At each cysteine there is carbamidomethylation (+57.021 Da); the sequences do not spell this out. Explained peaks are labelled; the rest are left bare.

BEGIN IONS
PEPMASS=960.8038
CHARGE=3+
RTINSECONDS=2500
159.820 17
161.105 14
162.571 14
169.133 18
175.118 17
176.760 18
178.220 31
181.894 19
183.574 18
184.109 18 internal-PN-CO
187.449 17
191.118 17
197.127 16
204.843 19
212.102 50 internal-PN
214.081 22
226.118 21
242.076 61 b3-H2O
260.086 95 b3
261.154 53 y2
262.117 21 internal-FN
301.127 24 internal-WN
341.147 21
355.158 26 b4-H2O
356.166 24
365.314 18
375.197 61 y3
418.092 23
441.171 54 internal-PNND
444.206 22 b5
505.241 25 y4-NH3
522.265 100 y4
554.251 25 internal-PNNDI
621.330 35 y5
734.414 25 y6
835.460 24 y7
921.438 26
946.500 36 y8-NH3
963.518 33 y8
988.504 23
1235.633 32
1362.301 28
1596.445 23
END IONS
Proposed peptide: DGSLAWNYKLDTPNNDIQTLVFNNK (90%)
Calculated mass: 2879.4090 Da; Error: -6.7 ppm; Bonds covered: 9 of 24; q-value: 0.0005; Protein's organism: Flavobacterium johnsoniae; Neutral mass: 2879.390 Da; Order not fixed by the main ion series: D1-S3, L4-A5, W6-I17, N24-K25

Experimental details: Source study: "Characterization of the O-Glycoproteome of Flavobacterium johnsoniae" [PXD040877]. The specimen is from Flavobacterium johnsoniae UW101. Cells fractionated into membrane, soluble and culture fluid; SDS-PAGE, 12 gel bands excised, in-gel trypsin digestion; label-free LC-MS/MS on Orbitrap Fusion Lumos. Digestion of the proteins employed trypsin. These spectra were measured on Orbitrap Fusion Lumos.